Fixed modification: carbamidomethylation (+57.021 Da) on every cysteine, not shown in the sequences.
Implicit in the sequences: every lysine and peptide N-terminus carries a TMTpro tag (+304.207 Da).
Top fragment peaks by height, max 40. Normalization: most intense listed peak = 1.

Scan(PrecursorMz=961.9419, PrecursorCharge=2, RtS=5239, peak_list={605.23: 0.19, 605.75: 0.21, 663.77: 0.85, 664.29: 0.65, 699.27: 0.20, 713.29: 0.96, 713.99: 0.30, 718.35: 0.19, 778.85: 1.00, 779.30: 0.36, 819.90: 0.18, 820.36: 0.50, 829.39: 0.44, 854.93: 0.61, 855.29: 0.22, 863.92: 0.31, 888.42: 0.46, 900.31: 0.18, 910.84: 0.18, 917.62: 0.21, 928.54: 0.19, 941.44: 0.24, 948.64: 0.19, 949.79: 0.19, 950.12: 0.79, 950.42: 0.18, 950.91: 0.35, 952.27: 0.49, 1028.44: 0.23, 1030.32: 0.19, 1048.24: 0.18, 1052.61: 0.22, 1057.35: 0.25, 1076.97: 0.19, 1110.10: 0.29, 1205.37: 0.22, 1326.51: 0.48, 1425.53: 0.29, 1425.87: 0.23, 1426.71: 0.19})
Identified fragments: y10 at 1205.37, b2 +YH at 605.23, b3 +L at 718.35, b5 +GL at 888.42, b8 +CYD at 1326.51, b8 2+ at 663.77, b9 +V at 1425.53, b9 2+ at 713.29, b10 2+ +M at 778.85, b11 2+ +T at 829.39
Assignment: YHLGLCYDVMTSC
Estimated confidence: 99%
Could also be: none close
Formula: C77[13C]7H128N18[15N]2O25S3 | Error: -0.2 ppm | Backbone bonds with an ion: 7 of 12 | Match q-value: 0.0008 | Peptide ends: one end was not made by the enzyme

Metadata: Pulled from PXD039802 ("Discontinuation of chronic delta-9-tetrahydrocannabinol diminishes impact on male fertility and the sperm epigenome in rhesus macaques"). The specimen is from Macaca mulatta. Conditions of this sample: run type: fraction series; material: seminal fluid; mixed conditions: pre-THC, moderate THC, heavy THC and post-discontinuation samples plus pooled reference. Enzymatic digestion was performed using trypsin. Data acquired on Orbitrap Fusion. Fragment masses are of low resolution, good to about 0.5 m/z.